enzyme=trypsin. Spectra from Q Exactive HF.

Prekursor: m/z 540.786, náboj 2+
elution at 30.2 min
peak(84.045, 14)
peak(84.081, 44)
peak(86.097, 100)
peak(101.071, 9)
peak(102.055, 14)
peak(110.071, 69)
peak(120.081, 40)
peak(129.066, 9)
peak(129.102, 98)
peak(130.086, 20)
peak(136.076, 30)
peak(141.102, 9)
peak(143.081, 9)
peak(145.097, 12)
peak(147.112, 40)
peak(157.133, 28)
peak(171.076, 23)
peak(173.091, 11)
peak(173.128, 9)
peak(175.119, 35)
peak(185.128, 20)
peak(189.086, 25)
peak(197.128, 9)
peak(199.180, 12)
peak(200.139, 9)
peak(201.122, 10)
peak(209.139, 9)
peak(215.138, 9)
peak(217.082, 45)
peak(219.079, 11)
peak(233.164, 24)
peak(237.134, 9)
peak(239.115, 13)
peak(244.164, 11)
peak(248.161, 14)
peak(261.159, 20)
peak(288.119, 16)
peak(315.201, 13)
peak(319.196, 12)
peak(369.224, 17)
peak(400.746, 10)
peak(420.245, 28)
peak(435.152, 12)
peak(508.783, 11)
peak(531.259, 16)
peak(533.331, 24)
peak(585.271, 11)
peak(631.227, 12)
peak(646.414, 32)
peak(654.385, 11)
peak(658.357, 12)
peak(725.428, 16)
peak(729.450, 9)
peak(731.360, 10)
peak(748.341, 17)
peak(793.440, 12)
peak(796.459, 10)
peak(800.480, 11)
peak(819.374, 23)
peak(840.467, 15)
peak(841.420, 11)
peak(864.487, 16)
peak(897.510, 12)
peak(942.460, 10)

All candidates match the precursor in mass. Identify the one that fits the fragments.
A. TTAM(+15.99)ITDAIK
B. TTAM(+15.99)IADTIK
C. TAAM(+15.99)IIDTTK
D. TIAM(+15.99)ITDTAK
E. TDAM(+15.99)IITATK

Choice E (TDAM(+15.99)IITATK).

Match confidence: very high
Identified fragments: {"147.112": "y1", "248.161": "y2", "319.196": "y3", "420.245": "y4", "533.331": "y5", "646.414": "y6", "793.440": "y7", "864.487": "y8", "217.082": "b2", "288.119": "b3", "435.152": "b4", "129.102": "y1-H2O", "130.086": "y1-NH3", "315.201": "y6-NH3++", "729.450": "y7-CH4SO", "189.086": "a2", "508.783": "parent-CH4SO++", "84.081": "immonium K-NH3", "86.097": "immonium L/I"}